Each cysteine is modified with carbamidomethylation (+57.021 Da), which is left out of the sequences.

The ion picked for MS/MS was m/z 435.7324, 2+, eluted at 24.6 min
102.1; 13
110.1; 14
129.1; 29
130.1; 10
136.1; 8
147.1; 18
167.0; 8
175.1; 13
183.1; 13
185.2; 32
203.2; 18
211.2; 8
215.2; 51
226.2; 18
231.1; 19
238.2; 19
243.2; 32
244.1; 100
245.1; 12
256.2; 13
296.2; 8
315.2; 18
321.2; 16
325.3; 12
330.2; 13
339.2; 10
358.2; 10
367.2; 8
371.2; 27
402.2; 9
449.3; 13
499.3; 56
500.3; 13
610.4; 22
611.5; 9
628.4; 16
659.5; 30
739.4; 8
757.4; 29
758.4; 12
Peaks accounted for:
147.1  y1
244.1  y2
315.2  y3
402.2  y4
499.3  y5
628.4  y6
757.4  y7
243.2  b2
129.1  y1-18
610.4  y6-18
739.4  y7-18
215.2  a2
226.2  y2-18 or b2-17
500.3  y5+i
611.5  y6-18+i
758.4  y7+i
Proposed peptide: IEEPSAPK
ID confidence: 0.99
Runners-up: n/a
Molecular formula: C38H63N9O14
Monoisotopic mass: 869.4494 Da
Mass error: +0.9 ppm
Share of listed intensity explained: 56%
Bonds covered: 7 of 7
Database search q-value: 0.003
Taxon: Mus musculus
Measured neutral mass: 869.450 Da
Order not fixed by the main ion series: none

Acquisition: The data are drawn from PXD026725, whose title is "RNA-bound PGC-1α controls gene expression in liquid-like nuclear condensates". The analysed material came from Mus musculus. Digestion of the proteins employed trypsin. Expect fragment mass errors of up to 0.5 m/z.